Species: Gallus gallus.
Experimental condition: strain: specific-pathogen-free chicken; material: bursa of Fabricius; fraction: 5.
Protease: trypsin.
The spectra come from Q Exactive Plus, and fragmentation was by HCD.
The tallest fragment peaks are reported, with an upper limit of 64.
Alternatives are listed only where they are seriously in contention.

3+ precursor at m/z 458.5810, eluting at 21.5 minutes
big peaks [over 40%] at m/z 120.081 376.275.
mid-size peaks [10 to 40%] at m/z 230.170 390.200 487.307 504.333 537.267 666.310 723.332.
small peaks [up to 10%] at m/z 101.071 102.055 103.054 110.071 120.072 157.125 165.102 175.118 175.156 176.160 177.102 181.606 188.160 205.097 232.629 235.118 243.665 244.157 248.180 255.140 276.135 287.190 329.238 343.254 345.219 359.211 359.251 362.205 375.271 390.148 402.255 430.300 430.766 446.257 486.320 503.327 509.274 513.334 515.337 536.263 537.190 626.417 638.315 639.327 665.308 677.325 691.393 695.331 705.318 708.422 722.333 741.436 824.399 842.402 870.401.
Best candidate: [TMT6plex]-C[Carbamidomethyl]FEGFQK[TMT6plex]
Confidence: firm
Mods: a TMT 6/10/11-plex tag on the N-terminus, carbamidomethylation on C1 and a TMT 6/10/11-plex tag on K7
Formula: C57[13C]8H98N12[15N]2O16S
Monoisotopic mass: 1372.7215 Da
Error: -0.2 ppm
Backbone bonds with an ion: 6 of 6
Precursor neutral mass: 1372.721 Da
Matched peaks: {"immonium Q": 101.071, "immonium E": 102.055, "immonium F": 120.081, "int GF-CO": 177.102, "int GF": 205.097, "whole tag": 230.170, "y_2-NH3^2": 244.157, "int FQ": 276.135, "y_1-NH3": 359.251, "a_1": 362.205, "y_1": 376.275, "b_1": 390.200, "y_2-H2O": 486.320, "y_2-NH3": 487.307, "y_2": 504.333, "a_2": 509.274, "b_2": 537.267, "a_3": 638.315, "b_3": 666.310, "y_4-NH3": 691.393, "b_4-H2O": 705.318, "y_4": 708.422, "b_4": 723.332, "a_5": 842.402, "b_5": 870.401}